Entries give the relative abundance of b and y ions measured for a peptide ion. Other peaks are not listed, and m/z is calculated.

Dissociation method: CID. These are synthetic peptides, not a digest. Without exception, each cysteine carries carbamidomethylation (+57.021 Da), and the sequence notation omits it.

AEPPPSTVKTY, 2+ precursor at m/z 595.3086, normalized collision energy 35
182.081  1 y1
201.087  4 b2
283.129  3 y2
298.140  1 b3
306.174  1 y5^2
395.193  1 b4
398.216  3 y7^2
411.224  2 y3
446.742  3 y8^2
454.248  1 b9^2
495.269  100 y9^2
504.772  3 b10^2
510.292  1 y4
559.790  1 y10^2
579.277  1 b6
611.340  1 y5
680.325  1 b7
698.372  1 y6
779.393  2 b8
795.425  3 y7
892.477  6 y8
907.488  2 b9
989.530  18 y9
1008.536  2 b10

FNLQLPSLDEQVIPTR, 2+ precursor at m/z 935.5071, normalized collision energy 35
262.119  1 b2
373.219  34 y3
375.203  5 b3
486.303  15 y4
503.261  4 b4
579.312  1 y10^2
585.372  2 y5
616.345  22 b5
627.838  1 y11^2
684.380  3 y12^2
713.398  4 b6
713.430  4 y6
748.409  4 y13^2
800.430  1 b7
804.951  4 y14^2
842.473  4 y7
913.514  5 b8
957.500  10 y8
1028.541  3 b9
1070.584  2 y9
1157.584  4 b10
1157.616  4 y10
1254.669  100 y11
1285.642  2 b11
1367.753  16 y12
1384.711  10 b12
1495.812  3 y13
1497.795  39 b13
1594.848  1 b14
1608.896  1 y14
1695.895  2 b15

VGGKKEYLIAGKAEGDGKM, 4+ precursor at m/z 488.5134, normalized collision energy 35
150.058  4 y1
157.097  3 b2
157.441  3 b5^3
168.091  1 y3^2
200.455  1 b6^3
214.119  1 b3
254.115  1 y5^2
278.153  1 y2
279.137  1 y8^3
292.504  1 b8^3
298.145  1 y9^3
300.179  3 b6^2
321.824  1 y10^3
330.199  1 b9^3
335.175  18 y3
342.214  1 b4
353.878  3 b10^3
354.155  3 y7^2
359.518  9 y11^3
372.885  1 b11^3
381.711  6 b7^2
397.213  1 y12^3
415.584  2 b12^3
418.203  4 y8^2
438.253  42 b8^2
439.263  9 b13^3
446.713  45 y9^2
450.202  7 y4
451.567  6 y13^3
470.309  4 b5
482.232  23 y10^2
482.277  23 b14^3
494.795  11 b9^2
501.284  1 b15^3
507.223  16 y5
530.313  16 b10^2
538.774  100 y11^2
539.626  46 b16^3
558.633  7 b17^3
558.824  7 b11^2
579.978  3 y16^3
595.316  15 y12^2
599.351  38 b6
601.332  32 b18^3
622.872  13 b12^2
636.266  5 y6
658.390  4 b13^2
676.848  4 y13^2
707.303  10 y7
722.912  2 b14^2
741.369  2 y14^2
751.422  2 b15^2
762.414  7 b7
805.416  3 y15^2
808.936  12 b16^2
835.398  1 y8
837.446  12 b17^2
869.464  1 y16^2
875.499  10 b8
892.419  3 y9
897.975  1 y17^2
926.485  1 y18^2
963.456  2 y10
988.583  2 b9
1059.620  1 b10
1116.641  1 b11
1189.625  1 y12

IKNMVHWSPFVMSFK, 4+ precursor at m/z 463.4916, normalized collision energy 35
147.113  1 y1
191.110  1 y3^2
242.186  1 b2
244.138  1 b4^2
256.630  10 y4^2
293.673  1 b5^2
294.181  2 y2
306.165  12 y5^2
356.229  13 b3
362.202  1 b6^2
365.192  4 b9^3
381.213  14 y3
414.215  6 b10^3
428.225  2 y7^2
455.242  5 b7^2
455.566  5 y11^3
471.741  1 y8^2
487.270  1 b4
490.918  4 b12^3
498.758  4 b8^2
499.246  4 y12^3
512.254  42 y4
519.928  2 b13^3
537.260  1 y13^3
547.284  27 b9^2
564.781  2 y9^2
586.338  1 b5
611.322  17 y5
620.818  100 b10^2
633.310  1 y10^2
670.353  37 b11^2
723.397  1 b6
735.873  1 b12^2
748.365  1 y12^2
758.391  1 y6
779.389  1 b13^2
805.386  1 y13^2
855.443  1 y7
869.434  1 y14^2
996.508  1 b8
1128.555  1 y9

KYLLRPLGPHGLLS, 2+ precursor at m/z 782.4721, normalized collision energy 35
292.166  1 b2
332.218  1 y3
389.239  2 y4
397.232  1 y8^2
405.250  2 b3
442.789  1 b7^2
445.758  1 y9^2
471.300  3 b8^2
518.334  5 b4
523.809  1 y10^2
526.298  2 y5
580.351  1 y11^2
588.356  19 b10^2
616.867  19 b11^2
623.351  4 y6
636.893  5 y12^2
673.409  89 b12^2
674.435  29 b5
680.373  7 y7
718.425  23 y13^2
729.951  100 b13^2
771.488  2 b6
793.457  1 y8
884.572  13 b7
890.509  21 y9
941.593  10 b8
1038.646  2 b9
1046.611  10 y10
1159.695  7 y11
1175.705  9 b10
1232.726  1 b11
1272.779  6 y12
1345.810  1 b12
1435.842  3 y13